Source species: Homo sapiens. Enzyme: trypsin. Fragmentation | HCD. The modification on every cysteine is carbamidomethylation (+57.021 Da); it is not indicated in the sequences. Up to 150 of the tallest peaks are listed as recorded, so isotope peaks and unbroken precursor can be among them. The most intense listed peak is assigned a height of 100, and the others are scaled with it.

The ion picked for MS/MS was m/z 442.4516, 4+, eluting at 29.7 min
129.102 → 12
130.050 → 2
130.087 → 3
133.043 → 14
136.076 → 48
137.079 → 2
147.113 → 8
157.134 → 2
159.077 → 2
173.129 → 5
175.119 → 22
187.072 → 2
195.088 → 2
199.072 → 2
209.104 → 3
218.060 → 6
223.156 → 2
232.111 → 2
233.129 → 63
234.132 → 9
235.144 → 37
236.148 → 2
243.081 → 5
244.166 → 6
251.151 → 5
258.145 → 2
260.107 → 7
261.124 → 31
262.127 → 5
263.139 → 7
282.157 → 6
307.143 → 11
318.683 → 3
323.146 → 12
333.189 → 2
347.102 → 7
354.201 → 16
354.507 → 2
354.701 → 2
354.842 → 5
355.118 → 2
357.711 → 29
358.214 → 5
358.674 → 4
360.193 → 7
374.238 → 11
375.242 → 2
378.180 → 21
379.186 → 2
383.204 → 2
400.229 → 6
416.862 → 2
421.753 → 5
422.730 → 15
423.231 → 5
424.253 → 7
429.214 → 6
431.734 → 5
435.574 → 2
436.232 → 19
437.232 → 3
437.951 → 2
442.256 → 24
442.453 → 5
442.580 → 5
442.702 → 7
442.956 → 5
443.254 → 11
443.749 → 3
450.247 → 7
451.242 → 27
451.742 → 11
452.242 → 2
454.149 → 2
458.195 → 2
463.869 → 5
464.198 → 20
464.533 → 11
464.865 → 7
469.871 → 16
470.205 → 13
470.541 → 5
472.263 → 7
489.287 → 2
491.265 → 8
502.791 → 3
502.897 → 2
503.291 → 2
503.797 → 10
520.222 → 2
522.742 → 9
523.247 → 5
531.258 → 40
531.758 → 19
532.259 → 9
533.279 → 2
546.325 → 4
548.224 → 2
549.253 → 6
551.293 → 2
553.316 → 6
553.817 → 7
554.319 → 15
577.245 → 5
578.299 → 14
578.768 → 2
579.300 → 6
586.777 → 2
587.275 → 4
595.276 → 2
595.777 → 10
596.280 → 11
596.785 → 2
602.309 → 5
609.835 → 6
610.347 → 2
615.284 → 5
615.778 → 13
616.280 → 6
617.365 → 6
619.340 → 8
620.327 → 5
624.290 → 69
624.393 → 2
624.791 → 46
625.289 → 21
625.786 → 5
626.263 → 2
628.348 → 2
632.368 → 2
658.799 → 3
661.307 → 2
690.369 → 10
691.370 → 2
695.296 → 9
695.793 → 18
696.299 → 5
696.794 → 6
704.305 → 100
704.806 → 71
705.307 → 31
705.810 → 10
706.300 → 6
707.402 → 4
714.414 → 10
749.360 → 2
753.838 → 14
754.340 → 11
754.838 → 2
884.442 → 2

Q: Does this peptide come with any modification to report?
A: Nope.

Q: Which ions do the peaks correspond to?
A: y1 +R at 175.119, y4 +SAR at 489.287, y5(2+) +F at 318.683, y6 +A at 707.402, y6(2+) at 354.201, y7(2+) +H at 422.730, y7(3+) at 282.157, y8(2+) +G at 451.242, y9(2+) +C at 531.258, y9(3+) at 354.507, y10(2+) +E at 595.777, y11(2+) +G at 624.290, y12(2+) +C at 704.305, y12(3+) at 469.871, y13(2+) +V at 753.838, y13(3+) at 502.897, b2 +PY at 261.124, b3 +V at 360.193, b4 +C at 520.222, b5 +G at 577.245, y4-NH3 at 472.263, y6-NH3 at 690.369, y8-NH3 at 884.442, y9-NH3(2+) at 522.742, y10-H2O(2+) at 586.777, y11-H2O(2+) at 615.284, y11-NH3(2+) at 615.778, y12-H2O(2+) at 695.296, y12-NH3(2+) at 695.793, a2 at 233.129, a5 at 549.253, prec-H2O(4+) at 437.951, prec(4+) at 442.453, int SA at 159.077, int GE at 187.072, int GH at 195.088, int HA at 209.104, int CG at 218.060, int VC-CO at 232.111, int YV-CO at 235.144, int VC at 260.107, int YV at 263.139, int CGE at 347.102, int CGH at 355.118, imm(C(cam)) at 133.043, imm(Y) at 136.076, imm(Y) 13C at 137.079, a2 13C at 234.132, int YV-CO 13C at 236.148, b2 13C at 262.127, y6(2+) 13C at 354.701, y7(2+) 13C at 423.231, prec(4+) 13C at 442.702, prec(4+) 13C2 at 442.956, y8(2+) 13C at 451.742, y8(2+) 13C2 at 452.242, y12(3+) 13C at 470.205, y12(3+) 13C2 at 470.541, y9-NH3(2+) 13C at 523.247, y9(2+) 13C at 531.758, y9(2+) 13C2 at 532.259, y10(2+) 13C at 596.280, y10(2+) 13C2 at 596.785, y11-NH3(2+) 13C at 616.280, y11(2+) 13C at 624.791, y11(2+) 13C2 at 625.289, y11(2+) 13C3 at 625.786, y6-NH3 13C at 691.370, y12-NH3(2+) 13C at 696.299, y12-NH3(2+) 13C2 at 696.794, y12(2+) 13C at 704.806, y12(2+) 13C2 at 705.307, y12(2+) 13C3 at 705.810, y13(2+) 13C at 754.340, y13(2+) 13C2 at 754.838

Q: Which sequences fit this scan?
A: PYVCGECGHAFSARR
Probability correct: 0.99

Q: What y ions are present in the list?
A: y1, y4, y5, y6, y7, y8, y9, y10, y11, y12 and y13.

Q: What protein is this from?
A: Zinc finger protein 250 (ZNF250, P15622), residues 450 to 464.

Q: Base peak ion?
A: Ion: y12(2+). m/z: 704.305. Corresponds to the last 12 residues (CGECGHAFSARR), charge 2+.

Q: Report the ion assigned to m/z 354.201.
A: m/z: 354.201 | Ion: y6(2+) | Description: the last 6 residues (AFSARR), charge 2+